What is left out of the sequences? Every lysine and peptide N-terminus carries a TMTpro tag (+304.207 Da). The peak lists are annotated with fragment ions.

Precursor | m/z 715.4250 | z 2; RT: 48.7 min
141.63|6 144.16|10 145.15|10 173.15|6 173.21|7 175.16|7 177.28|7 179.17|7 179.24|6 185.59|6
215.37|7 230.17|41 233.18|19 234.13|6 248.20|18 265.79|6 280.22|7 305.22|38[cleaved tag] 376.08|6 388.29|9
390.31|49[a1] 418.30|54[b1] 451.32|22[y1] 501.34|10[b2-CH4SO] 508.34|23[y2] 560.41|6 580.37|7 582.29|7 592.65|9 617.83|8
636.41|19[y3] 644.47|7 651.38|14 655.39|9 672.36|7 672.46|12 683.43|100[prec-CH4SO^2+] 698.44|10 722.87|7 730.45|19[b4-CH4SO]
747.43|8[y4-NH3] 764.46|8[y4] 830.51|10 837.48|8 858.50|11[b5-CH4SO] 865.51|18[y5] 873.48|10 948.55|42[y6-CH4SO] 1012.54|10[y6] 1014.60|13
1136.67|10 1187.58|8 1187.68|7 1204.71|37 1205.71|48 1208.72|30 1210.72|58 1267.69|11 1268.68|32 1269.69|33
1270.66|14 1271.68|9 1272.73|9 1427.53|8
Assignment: IM[Oxidation]TQQGK (99%)
Mods: oxidation on M2
Calculated monoisotopic mass: 1428.8256 Da
Error: +6.9 ppm
Backbone bonds with an ion: 6 of 6
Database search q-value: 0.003
Protein match: Nitric oxide synthase 1 (Nos1, Q9Z0J4)
Protein positions: 1365-1371
Precursor neutral mass: 1428.835 Da
Residues the ladder does not order: none

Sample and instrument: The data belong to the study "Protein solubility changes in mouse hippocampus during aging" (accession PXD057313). The biological material was derived from Mus musculus. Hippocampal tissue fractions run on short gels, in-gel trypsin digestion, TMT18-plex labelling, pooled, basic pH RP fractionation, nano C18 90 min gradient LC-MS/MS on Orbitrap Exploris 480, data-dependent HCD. Sample conditions: run type: fraction series; material: hippocampus; fraction: 1. Protease for the digest: trypsin. The instrument was Orbitrap Exploris 480, and the fragmentation method was HCD.